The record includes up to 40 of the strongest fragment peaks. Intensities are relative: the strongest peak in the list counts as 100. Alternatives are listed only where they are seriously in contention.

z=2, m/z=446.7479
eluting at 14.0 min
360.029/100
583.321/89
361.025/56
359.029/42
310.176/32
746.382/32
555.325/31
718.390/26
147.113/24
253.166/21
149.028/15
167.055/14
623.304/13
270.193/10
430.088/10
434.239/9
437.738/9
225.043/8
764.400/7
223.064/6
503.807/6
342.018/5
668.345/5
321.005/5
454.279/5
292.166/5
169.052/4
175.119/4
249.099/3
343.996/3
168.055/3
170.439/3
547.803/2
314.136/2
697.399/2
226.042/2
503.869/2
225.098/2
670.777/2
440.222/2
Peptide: LRPSEYK (strong, 85%)
Mods: none | Molecular formula: C40H65N11O12 | Theoretical neutral mass: 891.4814 Da | Precursor mass error: -0.2 ppm | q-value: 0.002
Peak identities:
- y1, 147.113
- b2-NH3, 253.166
- b2, 270.193
- b5²⁺, 292.166
- y2, 310.176
- internal PSE, 314.136
- b4, 454.279
- a5, 555.325
- b5, 583.321
- y5, 623.304
- a6, 718.390
- b6, 746.382

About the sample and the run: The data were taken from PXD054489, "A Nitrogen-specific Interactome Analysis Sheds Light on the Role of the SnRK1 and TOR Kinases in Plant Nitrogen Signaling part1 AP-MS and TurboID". This sample is of Arabidopsis thaliana origin. Conditions of this sample: strain: PSB-D cell culture; material: cell suspension culture cells. Digestion was done with trypsin. Analysis was carried out on Q Exactive.